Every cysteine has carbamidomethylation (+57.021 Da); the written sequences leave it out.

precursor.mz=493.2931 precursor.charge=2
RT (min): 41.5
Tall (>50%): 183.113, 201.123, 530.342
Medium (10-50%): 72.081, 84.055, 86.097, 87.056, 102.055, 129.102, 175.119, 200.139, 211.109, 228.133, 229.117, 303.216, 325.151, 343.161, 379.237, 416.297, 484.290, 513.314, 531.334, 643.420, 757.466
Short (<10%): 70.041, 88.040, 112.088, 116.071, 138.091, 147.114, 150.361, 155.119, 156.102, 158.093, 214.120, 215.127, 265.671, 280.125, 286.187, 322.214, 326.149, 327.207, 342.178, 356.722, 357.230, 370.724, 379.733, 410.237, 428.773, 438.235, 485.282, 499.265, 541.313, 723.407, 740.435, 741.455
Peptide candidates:
1. EVNLNIKR (prob. 99%)
Mods: none; Error: +0.0 ppm; Matched intensity: 75%; Bonds covered: 7 of 7; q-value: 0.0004; Protein's organism: Streptococcus pneumoniae
Ion assignments:
| m/z | ion |
|---|---|
| 72.081 | imm V |
| 86.097 | imm L/I |
| 87.056 | imm N |
| 102.055 | a1 |
| 112.088 | imm R-17 |
| 158.093 | y1-17 |
| 175.119 | y1 |
| 200.139 | int. NL-28 |
| 201.123 | a2 |
| 211.109 | b2-18 |
| 214.120 | int. VN |
| 228.133 | int. NL |
| 229.117 | b2 |
| 265.671 | y4(2+) |
| 286.187 | y2-17 |
| 303.216 | y2 |
| 322.214 | y5(2+) |
| 325.151 | b3-18 |
| 342.178 | int. NLN |
| 343.161 | b3 |
| 370.724 | y6-17(2+) |
| 379.237 | y6(2+) |
| 416.297 | y3 |
| 428.773 | y7(2+) |
| 438.235 | b4-18 |
| 484.290 | precursor-18(2+) |
| 513.314 | y4-17 |
| 530.342 | y4 |
| 643.420 | y5 |
| 740.435 | y6-17 |
| 757.466 | y6 |

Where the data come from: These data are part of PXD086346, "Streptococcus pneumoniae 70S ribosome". The sample was prepared from Streptococcus pneumoniae TIGR4. Protein digestion was performed with trypsin. MS used: Q Exactive HF.